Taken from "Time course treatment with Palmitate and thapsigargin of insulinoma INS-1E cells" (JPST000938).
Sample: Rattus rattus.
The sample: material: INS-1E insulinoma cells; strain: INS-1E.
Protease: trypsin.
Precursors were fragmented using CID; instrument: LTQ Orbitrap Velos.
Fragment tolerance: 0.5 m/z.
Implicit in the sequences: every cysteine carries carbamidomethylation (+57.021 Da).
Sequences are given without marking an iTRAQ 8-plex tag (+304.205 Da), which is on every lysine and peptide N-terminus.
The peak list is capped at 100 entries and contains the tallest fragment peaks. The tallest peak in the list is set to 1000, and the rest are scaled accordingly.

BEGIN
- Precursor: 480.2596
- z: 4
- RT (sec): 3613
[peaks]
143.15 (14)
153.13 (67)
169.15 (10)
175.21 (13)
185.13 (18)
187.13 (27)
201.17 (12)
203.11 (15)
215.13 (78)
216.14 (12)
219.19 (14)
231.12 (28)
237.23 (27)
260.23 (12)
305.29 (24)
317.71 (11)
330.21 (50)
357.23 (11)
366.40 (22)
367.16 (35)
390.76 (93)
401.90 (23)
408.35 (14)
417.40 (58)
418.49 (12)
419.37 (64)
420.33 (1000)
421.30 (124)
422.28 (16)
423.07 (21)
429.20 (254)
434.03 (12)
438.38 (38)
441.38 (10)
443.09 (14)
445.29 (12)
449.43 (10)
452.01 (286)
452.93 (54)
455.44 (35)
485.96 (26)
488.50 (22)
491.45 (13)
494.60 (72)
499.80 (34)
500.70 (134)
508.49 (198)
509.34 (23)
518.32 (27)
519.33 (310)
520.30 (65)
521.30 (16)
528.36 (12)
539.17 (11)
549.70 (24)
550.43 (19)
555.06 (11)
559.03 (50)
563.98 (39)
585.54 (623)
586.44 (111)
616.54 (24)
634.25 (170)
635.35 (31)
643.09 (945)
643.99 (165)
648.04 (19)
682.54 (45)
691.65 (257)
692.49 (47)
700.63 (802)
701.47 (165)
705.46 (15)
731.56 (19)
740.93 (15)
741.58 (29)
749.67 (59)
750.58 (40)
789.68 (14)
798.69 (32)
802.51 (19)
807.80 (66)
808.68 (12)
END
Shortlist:
  DVDD(-h2o)ATLSRLELER | likely
  DVDDAT(-h2o)LSRLELER | unlikely
The site of the modification is ambiguous.
Matched peaks, taking the likeliest candidate: 390.76 (y10-H2O+++), 417.40 (y3), 418.49 (y3 isotope), 420.33 (b1), 421.30 (b1 isotope), 429.20 (y11+++), 452.01 (y7++), 500.70 (y13+++), 508.49 (y8++), 519.33 (b2), 520.30 (b2 isotope), 559.03 (y9++), 585.54 (y10-H2O++), 634.25 (b3), 635.35 (b3 isotope), 643.09 (y11++), 691.65 (y12-H2O++), 700.63 (y12++)